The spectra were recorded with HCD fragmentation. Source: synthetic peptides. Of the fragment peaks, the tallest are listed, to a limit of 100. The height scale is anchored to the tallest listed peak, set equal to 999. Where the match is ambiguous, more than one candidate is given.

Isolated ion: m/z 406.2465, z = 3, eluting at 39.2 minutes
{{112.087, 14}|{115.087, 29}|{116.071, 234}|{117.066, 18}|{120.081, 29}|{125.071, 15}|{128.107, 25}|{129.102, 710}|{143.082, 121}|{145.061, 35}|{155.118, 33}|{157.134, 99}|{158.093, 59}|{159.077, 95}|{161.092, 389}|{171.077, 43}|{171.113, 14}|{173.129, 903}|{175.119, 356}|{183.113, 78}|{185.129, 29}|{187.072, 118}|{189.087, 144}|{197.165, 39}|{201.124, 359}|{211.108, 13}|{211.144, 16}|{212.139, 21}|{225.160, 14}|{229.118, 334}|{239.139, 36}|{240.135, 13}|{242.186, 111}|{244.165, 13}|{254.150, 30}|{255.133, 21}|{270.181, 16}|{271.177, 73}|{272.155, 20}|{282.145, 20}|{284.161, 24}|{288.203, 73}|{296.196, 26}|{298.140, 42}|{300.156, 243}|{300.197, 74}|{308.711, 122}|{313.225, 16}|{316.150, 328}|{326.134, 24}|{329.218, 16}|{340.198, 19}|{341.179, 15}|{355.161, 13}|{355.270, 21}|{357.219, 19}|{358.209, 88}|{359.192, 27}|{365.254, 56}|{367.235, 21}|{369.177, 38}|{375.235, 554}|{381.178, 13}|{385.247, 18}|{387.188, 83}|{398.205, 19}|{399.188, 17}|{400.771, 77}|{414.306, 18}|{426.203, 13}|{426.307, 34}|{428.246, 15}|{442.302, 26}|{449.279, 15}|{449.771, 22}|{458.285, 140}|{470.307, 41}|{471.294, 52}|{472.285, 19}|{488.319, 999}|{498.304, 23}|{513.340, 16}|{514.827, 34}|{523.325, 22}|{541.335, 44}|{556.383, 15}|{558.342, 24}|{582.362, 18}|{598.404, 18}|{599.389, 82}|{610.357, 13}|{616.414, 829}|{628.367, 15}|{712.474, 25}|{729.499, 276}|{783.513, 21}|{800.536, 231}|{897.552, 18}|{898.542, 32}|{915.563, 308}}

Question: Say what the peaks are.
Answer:
175.119	y1 +R
288.203	y2 +I
375.235	y3 +S
488.319	y4 +I
616.414	y5 +K
308.711	y5++
729.499	y6 +L
365.254	y6++
800.536	y7 +A
400.771	y7++
915.563	y8 +D
458.285	y8++
514.827	y9++ +L
558.342	y10++ +S
189.087	b2 +TS
158.093	y1-NH3
271.177	y2-NH3
358.209	y3-NH3
470.307	y4-H2O
471.294	y4-NH3
598.404	y5-H2O
599.389	y5-NH3
300.197	y5-NH3++
712.474	y6-NH3
783.513	y7-NH3
897.552	y8-H2O
898.542	y8-NH3
449.279	y8-H2O++
449.771	y8-NH3++
171.077	b2-H2O
284.161	b3-H2O
399.188	b4-H2O
161.092	a2
157.134	AL-CO internal
159.077	DA-CO internal
173.129	SL-CO internal
183.113	SL-H2O internal
185.129	AL internal
187.072	DA internal
201.124	SL internal
229.118	LD internal
242.186	LK internal
298.140	SLD-H2O internal
300.156	LDA internal
313.225	ALK internal
316.150	SLD internal
329.218	KIS internal
355.270	LKI internal
387.188	SLDA internal
426.307	ALKI internal
442.302	LKIS internal
112.087	Imm-R-NH3

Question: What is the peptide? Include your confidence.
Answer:
1) TSLDALKISIR 99%